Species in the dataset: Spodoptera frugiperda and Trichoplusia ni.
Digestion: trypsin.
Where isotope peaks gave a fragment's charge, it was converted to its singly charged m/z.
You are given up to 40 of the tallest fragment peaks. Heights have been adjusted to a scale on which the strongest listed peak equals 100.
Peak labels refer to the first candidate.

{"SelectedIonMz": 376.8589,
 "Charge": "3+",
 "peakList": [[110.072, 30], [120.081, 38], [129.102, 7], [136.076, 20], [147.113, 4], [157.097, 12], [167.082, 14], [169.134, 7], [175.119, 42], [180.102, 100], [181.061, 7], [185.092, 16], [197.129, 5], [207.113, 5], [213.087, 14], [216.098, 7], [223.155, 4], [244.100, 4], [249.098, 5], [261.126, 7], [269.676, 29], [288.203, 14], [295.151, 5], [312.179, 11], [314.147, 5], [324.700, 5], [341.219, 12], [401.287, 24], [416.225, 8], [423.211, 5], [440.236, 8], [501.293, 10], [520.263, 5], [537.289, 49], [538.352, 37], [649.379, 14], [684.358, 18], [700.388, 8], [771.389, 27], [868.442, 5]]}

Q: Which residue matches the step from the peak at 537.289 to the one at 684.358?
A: The gap comes to 147.069. The residue that fits is phenylalanine (F), residue mass 147.068.

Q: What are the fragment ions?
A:
m/z 110.07: immonium H
m/z 120.08: immonium F
m/z 175.12: y1+
m/z 197.13: b2-CH4SO+
m/z 261.13: b2+
m/z 295.15: y2-NH3+
m/z 312.18: y2+
m/z 423.21: y3-NH3+
m/z 440.24: y3+
m/z 520.26: y4-NH3+
m/z 537.29: y4+
m/z 684.36: y5+
m/z 771.39: y6+
m/z 868.44: y7+

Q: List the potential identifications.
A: LM[Oxidation]PSFPQHR, 99%